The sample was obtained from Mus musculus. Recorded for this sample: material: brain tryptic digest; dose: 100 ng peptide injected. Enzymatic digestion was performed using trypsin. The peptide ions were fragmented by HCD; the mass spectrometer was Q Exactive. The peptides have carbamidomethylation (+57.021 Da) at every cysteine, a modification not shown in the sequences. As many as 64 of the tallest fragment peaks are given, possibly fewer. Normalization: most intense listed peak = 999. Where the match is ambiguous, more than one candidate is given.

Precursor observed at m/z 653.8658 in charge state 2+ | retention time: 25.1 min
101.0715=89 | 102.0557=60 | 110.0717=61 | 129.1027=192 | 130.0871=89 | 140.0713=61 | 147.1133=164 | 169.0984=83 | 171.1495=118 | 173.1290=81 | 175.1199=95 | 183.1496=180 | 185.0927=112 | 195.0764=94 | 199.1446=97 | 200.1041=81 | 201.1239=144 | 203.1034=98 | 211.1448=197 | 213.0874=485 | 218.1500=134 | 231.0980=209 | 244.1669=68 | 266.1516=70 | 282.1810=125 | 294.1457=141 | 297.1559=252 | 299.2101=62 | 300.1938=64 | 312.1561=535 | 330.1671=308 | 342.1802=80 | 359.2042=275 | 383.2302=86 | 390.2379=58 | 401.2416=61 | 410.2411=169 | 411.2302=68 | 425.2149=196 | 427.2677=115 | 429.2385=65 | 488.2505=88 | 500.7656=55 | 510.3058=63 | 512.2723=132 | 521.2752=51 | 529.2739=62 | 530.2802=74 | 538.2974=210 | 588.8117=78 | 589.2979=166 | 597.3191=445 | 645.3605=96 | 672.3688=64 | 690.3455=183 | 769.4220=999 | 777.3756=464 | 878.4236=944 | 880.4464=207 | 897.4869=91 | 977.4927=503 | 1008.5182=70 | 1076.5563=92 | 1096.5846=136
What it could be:
1. LPAQQPGPQTAAK | secure, 99%
Modifications: none | Calculated mass: 1305.7041 Da | Matched intensity: 40% | Backbone bonds with an ion: 9 of 12
Annotation: 147.1133 is y1; 218.1500 is y2; 390.2379 is y4; 672.3688 is y7; 769.4220 is y8; 897.4869 is y9; 1096.5846 is y11; 597.3191 is y12^2; 211.1448 is b2; 282.1810 is b3; 410.2411 is b4; 538.2974 is b5; 129.1027 is y1-H2O; 130.0871 is y1-NH3; 201.1239 is y2-NH3; 880.4464 is y9-NH3; 1008.5182 is y10-NH3; 588.8117 is y12-NH3^2; 521.2752 is b5-NH3; 183.1496 is a2; 510.3058 is a5; 297.1559 is internal PAQ; 425.2149 is internal PAQQ; 101.0715 is Imm-Q
Probably mixed in: ETVVTSTTEPSR, 2+, precursor 653.82. Ions: 175.1199 is y1; 231.0980 is b2; 330.1671 is b3; 359.2042 is y3; 429.2385 is b4; 488.2505 is y4; 530.2802 is b5; 589.2979 is y5; 690.3455 is y6; 777.3756 is y7; 878.4236 is y8; 977.4927 is y9; 1076.5563 is y10